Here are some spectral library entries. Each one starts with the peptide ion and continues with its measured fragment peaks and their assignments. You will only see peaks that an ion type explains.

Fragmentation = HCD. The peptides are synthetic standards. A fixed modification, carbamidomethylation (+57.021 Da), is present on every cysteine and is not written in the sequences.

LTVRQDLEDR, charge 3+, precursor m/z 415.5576
[175.119] 56 "y(1)"
[187.144] 132 "a(2)"
[197.128] 16 "b(2)-H2O"
[215.139] 135 "b(2)"
[243.134] 40 "internal LE"
[290.145] 32 "y(2)"
[357.200] 32 "b(6)^2+"
[409.556] 150 "p-H2O^3+"
[419.188] 93 "y(3)"
[466.233] 62 "y(7)^2+"
[506.763] 19 "y(8)-H2O^2+"
[507.256] 33 "y(8)-NH3^2+"
[515.768] 830 "y(8)^2+"
[532.273] 39 "y(4)"
[557.287] 57 "y(9)-H2O^2+"
[557.781] 55 "y(9)-NH3^2+"
[566.291] 1000 "y(9)^2+"
[713.397] 36 "b(6)"
Match confidence: 99%

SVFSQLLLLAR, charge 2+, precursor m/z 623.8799
[101.070] 78 "imm. Q"
[112.085] 10 "imm. R-NH3"
[120.081] 676 "imm. F"
[158.091] 28 "y(1)-NH3"
[159.113] 1000 "a(2)"
[175.119] 284 "y(1)"
[187.108] 400 "b(2)"
[199.179] 52 "internal LL-CO"
[207.113] 129 "internal FS-CO"
[216.097] 60 "internal SQ"
[227.175] 46 "internal LL"
[235.107] 187 "internal FS"
[246.155] 154 "y(2)"
[329.179] 46 "internal SQL"
[334.177] 117 "b(3)"
[340.258] 36 "internal LLL"
[345.156] 98 "internal FSQ-H2O"
[355.235] 27 "internal QLL"
[359.241] 205 "y(3)"
[363.166] 95 "internal FSQ"
[403.195] 42 "b(4)-H2O"
[421.208] 51 "b(4)"
[472.325] 384 "y(4)"
[476.250] 52 "internal FSQL"
[585.409] 627 "y(5)"
[698.492] 911 "y(6)"
[809.524] 97 "y(7)-NH3"
[826.550] 606 "y(7)"
[896.564] 78 "y(8)-NH3"
[913.582] 767 "y(8)"
[1042.640] 72 "y(9)-H2O"
[1060.651] 778 "y(9)"
Match confidence: 99%